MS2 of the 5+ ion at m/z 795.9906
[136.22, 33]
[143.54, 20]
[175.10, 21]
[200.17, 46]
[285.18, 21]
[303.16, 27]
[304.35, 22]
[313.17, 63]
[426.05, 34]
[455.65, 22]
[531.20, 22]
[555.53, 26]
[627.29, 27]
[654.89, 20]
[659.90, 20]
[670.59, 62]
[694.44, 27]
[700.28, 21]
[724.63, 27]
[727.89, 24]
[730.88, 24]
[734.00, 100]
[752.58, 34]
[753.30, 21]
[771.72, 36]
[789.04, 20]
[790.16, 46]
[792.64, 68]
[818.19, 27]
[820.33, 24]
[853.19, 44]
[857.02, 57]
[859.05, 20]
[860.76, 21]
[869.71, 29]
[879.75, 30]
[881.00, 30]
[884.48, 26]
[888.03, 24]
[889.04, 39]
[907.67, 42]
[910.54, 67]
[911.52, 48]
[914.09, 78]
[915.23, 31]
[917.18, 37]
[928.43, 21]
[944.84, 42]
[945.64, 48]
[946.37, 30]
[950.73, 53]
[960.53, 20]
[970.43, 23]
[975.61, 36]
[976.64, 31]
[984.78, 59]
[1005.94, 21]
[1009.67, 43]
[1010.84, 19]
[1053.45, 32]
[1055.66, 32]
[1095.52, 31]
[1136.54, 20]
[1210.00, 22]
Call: (carb)-GVIIEHQMVEGANHFFDGRVDELTQTVDTYLDKR (high, 90%)
PTMs: carbamylation on the N-terminus
Elemental formula: C173H267N49O57S
Backbone bonds with an ion: 14 of 33
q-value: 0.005
Precursor neutral mass: 3974.917 Da
Fragment assignments:
* 175.10 = y1
* 303.16 = y2
* 531.20 = y4
* 694.44 = y5
* 910.54 = y7
* 1009.67 = y8
* 1136.54 = y19 2+
* 1210.00 = y20 2+
* 200.17 = b2
* 313.17 = b3
* 555.53 = b5
* 820.33 = b7
* 984.78 = b17 2+
* 727.89 = b19 3+
* 285.18 = a3 or y2-H2O
* 670.59 = y17 3+ or y11 2+
* 792.64 = precursor-H2O 5+
* 136.22 = immonium Y
* 911.52 = y7 isotope
* 1010.84 = y8 isotope

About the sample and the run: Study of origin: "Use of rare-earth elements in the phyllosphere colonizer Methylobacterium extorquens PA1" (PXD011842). This sample is of Methylorubrum extorquens PA1 origin. Conditions of this sample: strain: PA1; material: bacterial cells. Digest: trypsin. Instrument: Orbitrap Fusion, HCD. The fragment scans are low resolution (about ±0.5 m/z).